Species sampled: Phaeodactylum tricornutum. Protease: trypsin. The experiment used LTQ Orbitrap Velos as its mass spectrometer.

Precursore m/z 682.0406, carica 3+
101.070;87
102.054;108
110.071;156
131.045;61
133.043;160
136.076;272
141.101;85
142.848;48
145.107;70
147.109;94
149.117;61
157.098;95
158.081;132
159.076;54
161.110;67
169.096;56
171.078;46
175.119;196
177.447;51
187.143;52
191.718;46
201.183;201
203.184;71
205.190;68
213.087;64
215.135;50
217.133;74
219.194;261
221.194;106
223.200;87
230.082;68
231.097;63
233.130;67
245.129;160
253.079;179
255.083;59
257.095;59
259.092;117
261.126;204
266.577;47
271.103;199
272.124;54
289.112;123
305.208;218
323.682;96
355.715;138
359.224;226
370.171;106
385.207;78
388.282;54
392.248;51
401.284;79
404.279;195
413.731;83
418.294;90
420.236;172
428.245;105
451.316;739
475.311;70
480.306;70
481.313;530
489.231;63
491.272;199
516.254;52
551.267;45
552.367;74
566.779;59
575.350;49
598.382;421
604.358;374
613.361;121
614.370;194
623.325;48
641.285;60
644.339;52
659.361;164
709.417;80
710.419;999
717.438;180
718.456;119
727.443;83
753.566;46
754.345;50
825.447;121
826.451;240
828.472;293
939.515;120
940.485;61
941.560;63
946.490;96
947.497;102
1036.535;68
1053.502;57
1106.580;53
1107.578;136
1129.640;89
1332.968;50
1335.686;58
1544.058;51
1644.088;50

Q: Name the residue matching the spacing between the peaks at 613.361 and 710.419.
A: Observed 97.058, residue mass 97.053, matched to proline (P).

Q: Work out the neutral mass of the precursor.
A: It comes to 2043.100 Da, via (m/z − 1.00728) × 3.

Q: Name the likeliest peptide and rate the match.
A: [+304.2054]-VAELC[+57.0215]SAALDPPDLLR (99%)

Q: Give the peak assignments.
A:
| m/z | ion |
|---|---|
| 102.054 | imm. E |
| 133.043 | imm. C(cam) |
| 175.119 | y1 |
| 355.715 | y6++ |
| 401.284 | y3 |
| 404.279 | b1 |
| 475.311 | b2 |
| 604.358 | b3 |
| 613.361 | y5 |
| 710.419 | y6 |
| 717.438 | b4 |
| 825.447 | y7 |
| 946.490 | b6-H2O |
| 947.497 | b6-H2O isotope |
| 1106.580 | b8 |